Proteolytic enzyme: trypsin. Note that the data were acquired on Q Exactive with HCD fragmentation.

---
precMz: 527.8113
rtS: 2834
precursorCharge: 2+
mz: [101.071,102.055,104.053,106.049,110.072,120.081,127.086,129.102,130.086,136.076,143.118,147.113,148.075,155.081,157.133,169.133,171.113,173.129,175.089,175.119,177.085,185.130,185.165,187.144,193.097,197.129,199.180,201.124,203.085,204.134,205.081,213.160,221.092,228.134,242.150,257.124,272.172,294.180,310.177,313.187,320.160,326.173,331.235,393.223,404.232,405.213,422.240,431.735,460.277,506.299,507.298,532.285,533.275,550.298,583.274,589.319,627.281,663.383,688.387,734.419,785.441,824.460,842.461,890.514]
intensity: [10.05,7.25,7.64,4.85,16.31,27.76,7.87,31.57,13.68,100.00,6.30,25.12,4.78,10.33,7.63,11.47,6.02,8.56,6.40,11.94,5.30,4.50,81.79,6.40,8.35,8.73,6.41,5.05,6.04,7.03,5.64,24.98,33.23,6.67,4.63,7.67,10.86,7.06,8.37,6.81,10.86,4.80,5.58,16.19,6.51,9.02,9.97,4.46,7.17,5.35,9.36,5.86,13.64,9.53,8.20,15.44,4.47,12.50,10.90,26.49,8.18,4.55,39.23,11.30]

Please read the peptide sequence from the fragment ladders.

Since the precursor at m/z 527.8113 has charge 2+, its neutral mass is 1053.608 Da.

y ions, from the C-terminus, starting at water plus a proton (19.018):
y1 147.113: +128.095 = K
y3 331.235: +184.122 = perhaps A + L/I (order unknown)
y4 460.277: +129.042 = E
y5 589.319: +129.042 = E
y6 688.387: +99.068 = V
y7 785.441: +97.054 = P
y8 842.461: +57.020 = G
Last y ion to whole peptide (MH+): 212.15 = perhaps L/I + V (order unknown)

These singly charged ions give only part of the sequence: [gap 212.15]GPVEE[gap 184.122]K.

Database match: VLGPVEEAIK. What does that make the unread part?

VL weighs 212.152, for the gap of 212.15.
AI weighs 184.121, for the gap of 184.122.
Calculated mass 1053.607 Da; observed 1053.608 Da.

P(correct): 99%
Fragment annotation:
ion	m/z
a2	185.165
y8	842.461
y1-H2O	129.102
y1	147.113
b2	213.160
y7^2+	393.223
y5	589.319
y1-NH3	130.086
y6	688.387
y7	785.441
immonium E	102.055
y4	460.277
y3	331.235
internal PVE	326.173